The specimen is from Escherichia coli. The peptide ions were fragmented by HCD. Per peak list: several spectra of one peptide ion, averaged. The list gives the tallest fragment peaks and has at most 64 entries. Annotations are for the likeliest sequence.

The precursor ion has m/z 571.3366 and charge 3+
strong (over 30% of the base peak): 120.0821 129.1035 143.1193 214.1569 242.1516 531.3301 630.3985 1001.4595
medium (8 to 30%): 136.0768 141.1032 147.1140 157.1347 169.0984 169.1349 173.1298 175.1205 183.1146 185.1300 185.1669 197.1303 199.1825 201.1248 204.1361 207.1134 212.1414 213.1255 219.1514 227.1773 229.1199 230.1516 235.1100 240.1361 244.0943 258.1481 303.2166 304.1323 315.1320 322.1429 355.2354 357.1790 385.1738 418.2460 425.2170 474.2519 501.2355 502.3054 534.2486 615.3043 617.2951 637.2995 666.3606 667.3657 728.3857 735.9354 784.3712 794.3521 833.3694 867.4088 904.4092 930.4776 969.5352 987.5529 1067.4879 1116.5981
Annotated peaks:
ion	m/z
y1	147.11
y2	303.22
y3	418.25
y4	531.33
y5	630.40
y8	987.55
y9	1116.60
y12^2	735.94
b2	242.15
b3	355.24
b8	969.54
y1-H2O	129.10
a2	214.16
Candidates, best first:
1) (+57.02)-ALLLKEDEIVIDRK | firm, 99%
Elemental formula: C76H134N20O24
Residues the ladder does not order: A1-L2, L4-K5, D7-E8